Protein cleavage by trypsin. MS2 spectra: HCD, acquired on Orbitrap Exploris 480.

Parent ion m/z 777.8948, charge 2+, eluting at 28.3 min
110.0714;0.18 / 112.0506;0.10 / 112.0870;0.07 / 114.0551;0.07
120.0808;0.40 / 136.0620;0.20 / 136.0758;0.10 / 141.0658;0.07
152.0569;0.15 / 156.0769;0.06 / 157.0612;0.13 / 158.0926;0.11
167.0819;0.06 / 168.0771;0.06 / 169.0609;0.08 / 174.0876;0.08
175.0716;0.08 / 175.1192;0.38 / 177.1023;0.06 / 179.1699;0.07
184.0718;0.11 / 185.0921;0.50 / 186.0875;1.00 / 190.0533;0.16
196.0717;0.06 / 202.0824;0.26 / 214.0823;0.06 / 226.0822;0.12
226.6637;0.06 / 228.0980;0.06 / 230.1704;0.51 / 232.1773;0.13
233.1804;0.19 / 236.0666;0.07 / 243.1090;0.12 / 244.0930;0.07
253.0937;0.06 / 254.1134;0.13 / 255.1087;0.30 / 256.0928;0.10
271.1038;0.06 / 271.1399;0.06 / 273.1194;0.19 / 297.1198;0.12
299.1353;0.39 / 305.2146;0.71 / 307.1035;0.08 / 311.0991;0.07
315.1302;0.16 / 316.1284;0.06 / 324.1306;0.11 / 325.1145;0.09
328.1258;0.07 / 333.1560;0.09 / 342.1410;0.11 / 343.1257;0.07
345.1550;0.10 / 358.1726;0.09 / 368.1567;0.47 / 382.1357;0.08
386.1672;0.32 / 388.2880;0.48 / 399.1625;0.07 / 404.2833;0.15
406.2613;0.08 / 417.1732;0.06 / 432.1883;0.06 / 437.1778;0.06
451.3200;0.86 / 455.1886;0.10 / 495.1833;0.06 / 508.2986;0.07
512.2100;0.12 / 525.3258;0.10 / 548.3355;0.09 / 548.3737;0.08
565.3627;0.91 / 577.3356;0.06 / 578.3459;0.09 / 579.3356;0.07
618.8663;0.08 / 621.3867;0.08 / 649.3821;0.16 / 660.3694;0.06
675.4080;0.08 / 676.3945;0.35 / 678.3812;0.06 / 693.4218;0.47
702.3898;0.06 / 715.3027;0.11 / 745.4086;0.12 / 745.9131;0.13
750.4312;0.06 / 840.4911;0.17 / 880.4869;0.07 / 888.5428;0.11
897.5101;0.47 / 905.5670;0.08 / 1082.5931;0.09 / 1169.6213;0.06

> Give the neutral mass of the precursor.
Mass (neutral) 1553.775 Da, computed as (m/z − 1.00728) × 2.

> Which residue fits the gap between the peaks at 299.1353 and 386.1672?
The spacing of 87.0319 matches serine (S), whose residue mass is 87.0320.

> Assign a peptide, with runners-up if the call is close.
[Acetyl]-AANSSGQGFQNK[TMTpro] - firm, 99%

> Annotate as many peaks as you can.
- 114.0551: b1
- 120.0808: imm F
- 167.0819: b2-H2O
- 185.0921: b2
- 243.1090: GQG internal
- 255.1087: ANS-H2O internal
- 271.1399: a3
- 273.1194: ANS internal
- 299.1353: b3
- 305.2146: intact tag
- 333.1560: QGF internal
- 358.1726: a4
- 368.1567: b4-H2O
- 386.1672: b4
- 451.3200: y1
- 455.1886: b5-H2O
- 512.2100: b6-H2O
- 548.3355: y2-NH3
- 565.3627: y2
- 675.4080: y3-H2O
- 676.3945: y3-NH3
- 693.4218: y3
- 715.3027: b8
- 840.4911: y4
- 880.4869: y5-NH3
- 897.5101: y5
- 1082.5931: y7
- 1169.6213: y8

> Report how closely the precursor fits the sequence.
The error is -0.5 ppm, given a calculated m/z of 777.8952.

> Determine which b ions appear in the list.
b1, b2, b3, b4 and b8.

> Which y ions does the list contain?
y1, y2, y3, y4, y5, y7 and y8.